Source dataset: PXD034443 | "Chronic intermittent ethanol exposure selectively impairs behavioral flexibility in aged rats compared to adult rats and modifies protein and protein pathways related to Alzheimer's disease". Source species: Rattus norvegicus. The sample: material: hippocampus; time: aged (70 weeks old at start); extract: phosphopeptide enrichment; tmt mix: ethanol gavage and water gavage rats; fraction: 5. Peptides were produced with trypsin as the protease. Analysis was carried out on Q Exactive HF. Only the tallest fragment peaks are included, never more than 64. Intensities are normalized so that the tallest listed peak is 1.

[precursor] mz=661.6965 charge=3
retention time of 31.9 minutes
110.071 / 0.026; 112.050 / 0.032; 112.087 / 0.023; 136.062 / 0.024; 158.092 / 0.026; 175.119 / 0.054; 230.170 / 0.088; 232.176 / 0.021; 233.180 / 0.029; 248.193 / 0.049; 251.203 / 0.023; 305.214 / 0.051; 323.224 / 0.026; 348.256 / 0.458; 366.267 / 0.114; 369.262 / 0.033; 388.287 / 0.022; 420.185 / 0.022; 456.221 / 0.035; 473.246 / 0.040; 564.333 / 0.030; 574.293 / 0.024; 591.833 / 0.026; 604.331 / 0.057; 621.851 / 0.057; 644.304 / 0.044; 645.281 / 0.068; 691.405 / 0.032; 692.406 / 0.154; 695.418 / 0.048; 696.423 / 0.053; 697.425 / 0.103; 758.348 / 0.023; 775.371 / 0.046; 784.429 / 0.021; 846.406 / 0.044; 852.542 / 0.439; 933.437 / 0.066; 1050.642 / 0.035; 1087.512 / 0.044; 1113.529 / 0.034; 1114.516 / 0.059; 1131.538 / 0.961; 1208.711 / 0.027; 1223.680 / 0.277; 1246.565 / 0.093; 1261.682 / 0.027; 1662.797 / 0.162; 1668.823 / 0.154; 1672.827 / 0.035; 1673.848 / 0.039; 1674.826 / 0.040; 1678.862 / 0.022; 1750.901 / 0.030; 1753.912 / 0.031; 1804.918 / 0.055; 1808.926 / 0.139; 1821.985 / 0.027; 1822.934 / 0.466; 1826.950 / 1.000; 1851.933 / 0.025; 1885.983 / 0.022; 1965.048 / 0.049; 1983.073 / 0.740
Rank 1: [+304.2071]-K[+304.2071]DPTSANSTGPSGR
Match confidence: 99%
Alternatives: none found
Modifications: a TMTpro tag on the N-terminus and a TMTpro tag on K1
Formula: C70[13C]14H141N21[15N]4O29
Precursor error: -0.1 ppm
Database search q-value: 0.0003
From protein: G protein-regulated inducer of neurite outgrowth 1 (Gprin1, A0A8I6AJM0)
Location: 329-342
Protein's organism: Rattus norvegicus
Observed mass: 1982.068 Da
Annotation: 1131.538 = y12, 1983.073 = prec, 852.542 = b2, 1246.565 = y13, 933.437 = y10, 1114.516 = y12-NH3, 175.119 = y1, 305.214 = cleaved tag, 775.371 = y8, 644.304 = y7-NH3, 846.406 = y9, 473.246 = y5, 456.221 = y5-NH3, 1050.642 = b4, 1113.529 = y12-H2O, 369.262 = b1++, 1208.711 = b6, 158.092 = y1-NH3, 574.293 = y6, 112.087 = imm(R-NH3), 758.348 = y8-NH3, 784.429 = b10++